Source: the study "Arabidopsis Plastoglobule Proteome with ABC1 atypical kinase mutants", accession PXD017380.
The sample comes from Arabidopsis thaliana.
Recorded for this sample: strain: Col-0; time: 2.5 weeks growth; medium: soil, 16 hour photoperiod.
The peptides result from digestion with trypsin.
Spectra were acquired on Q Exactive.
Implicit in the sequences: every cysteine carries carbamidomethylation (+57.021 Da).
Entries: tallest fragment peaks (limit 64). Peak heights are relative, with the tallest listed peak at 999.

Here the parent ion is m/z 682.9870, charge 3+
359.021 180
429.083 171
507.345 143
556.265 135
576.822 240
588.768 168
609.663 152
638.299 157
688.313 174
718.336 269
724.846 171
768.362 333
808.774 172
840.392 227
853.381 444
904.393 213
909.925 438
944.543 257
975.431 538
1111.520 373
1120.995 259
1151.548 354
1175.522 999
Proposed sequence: VELGDGTTVAEAADSHTM(ox)AR, probability 0.90
Molecular formula: C82H135N25O34S
Theoretical neutral mass: 2045.9324 Da
Backbone bonds with an ion: 7 of 19
Ion assignments:
y11: 1175.522
y9: 975.431
y17^2: 853.381
y18^2: 909.925
y11-CH4SO: 1111.520
b16-H2O^2: 768.362
y6: 718.336
y8: 904.393
y13^2: 688.313